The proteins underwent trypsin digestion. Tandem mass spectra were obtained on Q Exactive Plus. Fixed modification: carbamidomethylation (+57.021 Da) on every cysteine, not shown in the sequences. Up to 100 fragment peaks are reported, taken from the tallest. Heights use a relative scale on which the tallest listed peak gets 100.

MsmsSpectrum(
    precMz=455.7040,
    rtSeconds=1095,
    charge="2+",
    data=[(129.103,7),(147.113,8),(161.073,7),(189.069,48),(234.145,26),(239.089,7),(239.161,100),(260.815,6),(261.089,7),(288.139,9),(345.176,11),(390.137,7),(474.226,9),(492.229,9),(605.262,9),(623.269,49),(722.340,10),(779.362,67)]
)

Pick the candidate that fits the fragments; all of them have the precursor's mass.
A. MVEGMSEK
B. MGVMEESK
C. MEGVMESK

Candidate B, MGVMEESK. b and y ions with a match: 2 for A, 8 for B and 4 for C.

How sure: 99%
Marked peaks:
y1-18 129.103
y1 147.113
a2 161.073
b2 189.069
y2 234.145
int. ME 261.089
b3 288.139
y3-18 345.176
y4 492.229
y5-18 605.262
y5 623.269
y6 722.340
y7 779.362